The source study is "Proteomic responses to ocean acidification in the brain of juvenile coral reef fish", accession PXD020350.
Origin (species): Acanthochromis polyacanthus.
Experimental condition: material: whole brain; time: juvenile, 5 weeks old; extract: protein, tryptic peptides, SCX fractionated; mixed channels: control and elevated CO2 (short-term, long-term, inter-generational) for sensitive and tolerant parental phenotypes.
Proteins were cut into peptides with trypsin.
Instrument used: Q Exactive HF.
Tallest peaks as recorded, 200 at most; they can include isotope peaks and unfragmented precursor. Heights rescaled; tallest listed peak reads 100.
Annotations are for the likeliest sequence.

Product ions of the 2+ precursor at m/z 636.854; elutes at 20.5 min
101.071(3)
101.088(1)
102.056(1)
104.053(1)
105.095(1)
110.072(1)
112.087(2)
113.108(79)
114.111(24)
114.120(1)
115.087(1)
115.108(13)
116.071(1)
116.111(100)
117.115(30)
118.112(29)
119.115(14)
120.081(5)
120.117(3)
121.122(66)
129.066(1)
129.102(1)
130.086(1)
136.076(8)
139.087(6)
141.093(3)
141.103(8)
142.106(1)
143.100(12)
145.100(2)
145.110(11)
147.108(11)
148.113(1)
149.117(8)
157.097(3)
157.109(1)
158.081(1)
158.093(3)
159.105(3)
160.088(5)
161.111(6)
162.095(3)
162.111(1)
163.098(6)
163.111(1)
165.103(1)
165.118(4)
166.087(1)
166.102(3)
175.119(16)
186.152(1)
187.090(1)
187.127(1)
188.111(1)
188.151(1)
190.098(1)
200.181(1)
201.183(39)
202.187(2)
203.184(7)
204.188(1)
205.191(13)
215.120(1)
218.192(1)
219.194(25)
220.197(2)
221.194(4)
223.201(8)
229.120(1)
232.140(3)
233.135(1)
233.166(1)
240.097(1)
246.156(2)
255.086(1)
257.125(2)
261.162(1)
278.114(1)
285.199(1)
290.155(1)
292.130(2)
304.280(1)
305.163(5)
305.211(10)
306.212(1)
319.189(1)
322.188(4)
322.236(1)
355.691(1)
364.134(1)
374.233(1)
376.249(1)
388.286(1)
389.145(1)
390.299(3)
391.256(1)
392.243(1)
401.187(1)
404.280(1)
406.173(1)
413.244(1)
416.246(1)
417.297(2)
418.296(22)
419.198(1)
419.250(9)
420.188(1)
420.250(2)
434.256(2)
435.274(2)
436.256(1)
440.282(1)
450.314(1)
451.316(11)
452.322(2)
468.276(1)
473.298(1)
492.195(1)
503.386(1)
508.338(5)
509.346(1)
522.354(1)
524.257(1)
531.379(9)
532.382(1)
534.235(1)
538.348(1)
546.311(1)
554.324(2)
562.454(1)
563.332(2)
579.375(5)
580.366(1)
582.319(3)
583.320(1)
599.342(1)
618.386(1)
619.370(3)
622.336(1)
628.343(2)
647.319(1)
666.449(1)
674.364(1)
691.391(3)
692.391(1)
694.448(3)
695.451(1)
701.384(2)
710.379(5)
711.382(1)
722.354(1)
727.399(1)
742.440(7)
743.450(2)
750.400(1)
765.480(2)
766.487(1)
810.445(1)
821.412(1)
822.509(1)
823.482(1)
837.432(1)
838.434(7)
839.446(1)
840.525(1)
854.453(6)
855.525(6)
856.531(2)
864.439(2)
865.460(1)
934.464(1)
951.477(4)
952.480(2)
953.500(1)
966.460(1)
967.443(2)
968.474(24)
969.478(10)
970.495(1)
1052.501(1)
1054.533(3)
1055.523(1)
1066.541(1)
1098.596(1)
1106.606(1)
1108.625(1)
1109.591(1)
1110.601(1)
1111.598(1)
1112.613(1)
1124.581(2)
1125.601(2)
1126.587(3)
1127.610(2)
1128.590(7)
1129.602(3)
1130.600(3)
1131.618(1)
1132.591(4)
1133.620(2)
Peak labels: 175.119 y1 | 322.188 y2 | 435.274 y3 | 563.332 y4 | 691.391 y5 | 854.453 y6 | 419.250 b1 | 582.319 b2 | 710.379 b3 | 838.434 b4 | 1098.596 b6 | 157.109 y1-H2O | 158.093 y1-NH3 | 305.163 y2-NH3 | 546.311 y4-NH3 | 674.364 y5-NH3 | 837.432 y6-NH3 | 821.412 b4-NH3 | 391.256 a1 | 554.324 a2 | 810.445 a4 | 628.343 prec-NH3++ | 101.071 immonium Q | 112.087 immonium R-NH3 | 136.076 immonium Y | 305.211 tag ion | 113.108 reporter | 114.111 reporter | 114.120 reporter | 115.108 reporter | 116.111 reporter | 117.115 reporter | 118.112 reporter | 119.115 reporter | 120.117 reporter | 121.122 reporter | 306.212 tag ion isotope | 420.250 b1 isotope | 583.320 b2 isotope | 692.391 y5 isotope | 711.382 b3 isotope
ID: [+304.2054]-NYQQIFR - 99%
Mods: an iTRAQ 8-plex tag on the N-terminus
Source protein: Carbonic anhydrase (A0A3Q1G2Z9)
Location: 76-82
Protein's organism: Acanthochromis polyacanthus
Order not shown by the fragments: none